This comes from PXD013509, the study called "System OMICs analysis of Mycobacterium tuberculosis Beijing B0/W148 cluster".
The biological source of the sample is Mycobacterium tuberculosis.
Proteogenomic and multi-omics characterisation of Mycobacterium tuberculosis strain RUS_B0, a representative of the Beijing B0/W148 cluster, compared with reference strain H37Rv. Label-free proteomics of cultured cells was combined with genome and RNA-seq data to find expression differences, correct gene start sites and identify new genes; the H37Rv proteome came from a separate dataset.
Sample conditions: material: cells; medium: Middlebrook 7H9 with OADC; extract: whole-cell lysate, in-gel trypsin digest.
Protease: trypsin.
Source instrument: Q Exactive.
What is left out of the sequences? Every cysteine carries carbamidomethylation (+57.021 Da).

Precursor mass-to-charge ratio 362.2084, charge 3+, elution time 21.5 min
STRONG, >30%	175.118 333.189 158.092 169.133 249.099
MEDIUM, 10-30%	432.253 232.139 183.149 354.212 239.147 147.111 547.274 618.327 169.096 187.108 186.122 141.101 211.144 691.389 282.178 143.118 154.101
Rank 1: GKAPIADVTGR - 0.99
Calculated mass: 1083.6037 Da | Error: -0.3 ppm | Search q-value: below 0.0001 | From protein: DNA-directed RNA polymerase subunit beta' (rpoC, P9WGY7) | Taxon: Mycobacterium tuberculosis | Measured neutral mass: 1083.603 Da | Order not shown by the fragments: G1-K2, A3-P4
Interpreted peaks: 175.118 y(1), 232.139 y(2), 333.189 y(3), 432.253 y(4), 547.274 y(5), 618.327 y(6), 186.122 b(2), 354.212 b(4), 158.092 y(1)-NH3, 169.096 b(2)-NH3, 239.147 b(3)-H2O, 183.149 PI-CO internal, 211.144 PI internal, 282.178 API internal